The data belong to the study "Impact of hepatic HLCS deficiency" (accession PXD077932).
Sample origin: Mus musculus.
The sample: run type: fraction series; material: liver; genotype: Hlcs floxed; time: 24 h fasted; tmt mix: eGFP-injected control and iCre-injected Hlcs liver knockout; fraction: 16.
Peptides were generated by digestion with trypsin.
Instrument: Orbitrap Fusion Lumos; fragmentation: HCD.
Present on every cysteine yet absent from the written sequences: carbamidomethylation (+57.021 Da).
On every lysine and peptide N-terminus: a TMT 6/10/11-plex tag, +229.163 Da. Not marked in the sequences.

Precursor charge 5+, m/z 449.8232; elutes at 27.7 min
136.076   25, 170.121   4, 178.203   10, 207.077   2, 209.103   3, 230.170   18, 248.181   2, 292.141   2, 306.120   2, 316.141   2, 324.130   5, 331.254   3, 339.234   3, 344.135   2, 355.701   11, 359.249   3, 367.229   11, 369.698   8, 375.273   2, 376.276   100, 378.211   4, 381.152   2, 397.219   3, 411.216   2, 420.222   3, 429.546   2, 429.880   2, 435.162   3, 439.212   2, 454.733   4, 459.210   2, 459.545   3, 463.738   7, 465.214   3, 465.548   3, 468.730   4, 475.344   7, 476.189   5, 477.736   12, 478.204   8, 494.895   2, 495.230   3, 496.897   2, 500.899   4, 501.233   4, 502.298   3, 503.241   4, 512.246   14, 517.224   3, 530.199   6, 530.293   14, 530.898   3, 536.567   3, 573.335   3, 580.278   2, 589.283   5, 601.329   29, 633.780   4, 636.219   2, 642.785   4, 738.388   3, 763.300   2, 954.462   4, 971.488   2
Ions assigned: 136.08 [Y immonium], 209.10 [int(AH)], 230.17 [tag ion], 324.13 [int(HAD)], 339.23 [a1], 359.25 [y1-NH3], 367.23 [b1], 369.70 [b4++], 376.28 [y1], 381.15 [int(GHAD)], 411.22 [b5-H2O++], 420.22 [b5++], 468.73 [b6-H2O++], 475.34 [y2], 477.74 [b6++], 502.30 [a2], 503.24 [y11+++], 530.29 [b2], 536.57 [b12+++], 573.34 [a3], 601.33 [b3], 633.78 [b9-H2O++], 642.79 [b9++], 738.39 [b4], 954.46 [b6]
Interpretation: HYAHTDCP[Oxidation]GHADYVK [70%]